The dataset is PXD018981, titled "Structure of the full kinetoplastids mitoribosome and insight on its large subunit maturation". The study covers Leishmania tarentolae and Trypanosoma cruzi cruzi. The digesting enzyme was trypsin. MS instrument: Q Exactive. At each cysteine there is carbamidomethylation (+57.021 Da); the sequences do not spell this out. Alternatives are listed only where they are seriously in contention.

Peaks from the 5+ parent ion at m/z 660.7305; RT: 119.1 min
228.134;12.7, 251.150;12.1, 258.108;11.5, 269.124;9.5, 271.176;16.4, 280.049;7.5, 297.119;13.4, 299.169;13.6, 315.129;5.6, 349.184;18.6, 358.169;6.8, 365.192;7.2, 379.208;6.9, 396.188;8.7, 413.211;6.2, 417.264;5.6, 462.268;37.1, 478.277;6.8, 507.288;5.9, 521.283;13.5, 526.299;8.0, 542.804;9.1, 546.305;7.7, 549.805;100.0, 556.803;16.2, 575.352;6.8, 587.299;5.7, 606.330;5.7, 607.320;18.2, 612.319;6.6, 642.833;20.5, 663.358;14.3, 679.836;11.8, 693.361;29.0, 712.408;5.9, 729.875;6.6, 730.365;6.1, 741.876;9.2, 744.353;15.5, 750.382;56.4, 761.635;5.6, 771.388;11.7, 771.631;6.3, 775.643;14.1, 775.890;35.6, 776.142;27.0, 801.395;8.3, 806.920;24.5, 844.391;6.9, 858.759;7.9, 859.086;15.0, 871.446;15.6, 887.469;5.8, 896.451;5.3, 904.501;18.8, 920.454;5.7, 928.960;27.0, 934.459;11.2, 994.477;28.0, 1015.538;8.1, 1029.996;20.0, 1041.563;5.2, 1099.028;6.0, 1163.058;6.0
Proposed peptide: AEGGALNLHLQHAMDELNTADTREHILSSR
Certainty: 0.99
Alternatives: none
Modifications: none
Formula: C137H223N45O48S
Bond coverage: 19 of 29
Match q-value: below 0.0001
Residues whose order the peaks leave open: A1-G3, A5-L6, H9-H12, T22-E24, S28-R30
Fragment ions:
228.13	int(LN)
251.15	int(LH)
258.11	b3+
297.12	b4-H2O+
299.17	int(ALN)
315.13	b4+
349.18	y3+
365.19	int(NLH)
379.21	int(HLQ)
462.27	y4+
478.28	int(LNLH)
549.81	y9++
575.35	y5+
607.32	y10++
612.32	b12-H2O++
642.83	y11++
693.36	y12++
712.41	y6+
741.88	y13-NH3++
750.38	y13++
806.92	y14++
844.39	b16++
858.76	y22+++
859.09	y22+++ iso1
871.45	y15++
896.45	y23+++
920.45	y16-NH3++
928.96	y16++
934.46	y24+++
994.48	y17++
1030.00	y18++